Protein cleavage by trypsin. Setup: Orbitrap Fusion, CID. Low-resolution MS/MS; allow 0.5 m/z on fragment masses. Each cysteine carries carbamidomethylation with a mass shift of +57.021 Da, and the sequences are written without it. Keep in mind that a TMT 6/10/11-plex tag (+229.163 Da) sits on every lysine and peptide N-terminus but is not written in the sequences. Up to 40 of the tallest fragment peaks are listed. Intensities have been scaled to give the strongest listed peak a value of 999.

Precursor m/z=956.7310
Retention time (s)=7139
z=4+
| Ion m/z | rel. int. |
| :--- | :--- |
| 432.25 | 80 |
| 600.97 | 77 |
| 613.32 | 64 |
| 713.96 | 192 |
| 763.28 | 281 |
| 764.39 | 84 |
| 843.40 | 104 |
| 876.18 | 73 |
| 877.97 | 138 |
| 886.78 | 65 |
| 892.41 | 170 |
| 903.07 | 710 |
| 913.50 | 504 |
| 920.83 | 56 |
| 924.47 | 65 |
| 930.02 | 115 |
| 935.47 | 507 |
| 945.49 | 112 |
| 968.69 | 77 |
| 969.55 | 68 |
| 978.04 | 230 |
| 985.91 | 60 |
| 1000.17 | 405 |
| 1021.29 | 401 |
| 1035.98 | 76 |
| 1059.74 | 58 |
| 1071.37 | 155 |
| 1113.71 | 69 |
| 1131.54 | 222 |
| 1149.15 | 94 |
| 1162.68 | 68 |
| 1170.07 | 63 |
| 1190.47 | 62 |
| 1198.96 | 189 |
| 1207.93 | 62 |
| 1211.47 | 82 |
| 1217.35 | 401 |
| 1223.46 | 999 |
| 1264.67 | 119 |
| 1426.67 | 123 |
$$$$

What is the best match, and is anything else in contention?
SDSEDICLFTKDEPNSTPEKTEQFYR (confidence 0.99)

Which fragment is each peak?
432.25  b2
600.97  y7²⁺
613.32  y4
713.96  y9²⁺
763.28  b5
764.39  b5+i
843.40  y6
877.97  b11²⁺
892.41  y18³⁺
913.50  y13²⁺
935.47  b12²⁺
978.04  y14²⁺
1000.17  b13²⁺
1021.29  y21³⁺
1035.98  y15²⁺
1059.74  y22³⁺
1071.37  b22³⁺
1131.54  b8-H2O or y24³⁺
1149.15  b16²⁺
1170.07  y25³⁺
1190.47  b17-H2O²⁺
1217.35  b25³⁺
1264.67  y17²⁺
1426.67  y9

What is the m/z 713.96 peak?
The peak at m/z 713.96 is assigned to y9²⁺, which represents the last 9 residues (PEKTEQFYR), charge 2+.

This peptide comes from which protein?
Ribosomal L1 domain-containing protein 1 (RSL1D1, O76021), residues 90 to 115.

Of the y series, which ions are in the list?
y4, y6, y7, y9, y13, y14, y15, y17, y18, y21, y22 and y25.

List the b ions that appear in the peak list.
b2, b5, b11, b12, b13, b16, b22 and b25.